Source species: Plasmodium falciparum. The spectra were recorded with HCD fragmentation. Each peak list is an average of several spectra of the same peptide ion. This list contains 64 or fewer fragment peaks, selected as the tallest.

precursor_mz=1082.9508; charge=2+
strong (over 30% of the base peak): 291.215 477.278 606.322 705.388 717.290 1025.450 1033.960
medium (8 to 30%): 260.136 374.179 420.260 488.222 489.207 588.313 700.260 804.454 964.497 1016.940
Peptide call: [iTRAQ4plex]-DNNNDS[Phospho]STEC[Carbamidomethyl]VVEGEK[iTRAQ4plex] (0.40); alternatively [iTRAQ4plex]-DNNNDSS[Phospho]TEC[Carbamidomethyl]VVEGEK[iTRAQ4plex] (0.40); alternatively [iTRAQ4plex]-DNNNDSST[Phospho]EC[Carbamidomethyl]VVEGEK[iTRAQ4plex] (0.15)
Too few site-determining ions to place the modification firmly.
Peak assignments for the first candidate: 260.136 -> b1, 291.215 -> y1, 374.179 -> b2, 420.260 -> y2, 477.278 -> y3, 488.222 -> b3, 588.313 -> y4-18, 606.322 -> y4, 700.260 -> b5-17, 705.388 -> y5, 717.290 -> b5, 804.454 -> y6, 964.497 -> y7, 1033.960 -> p-98^2+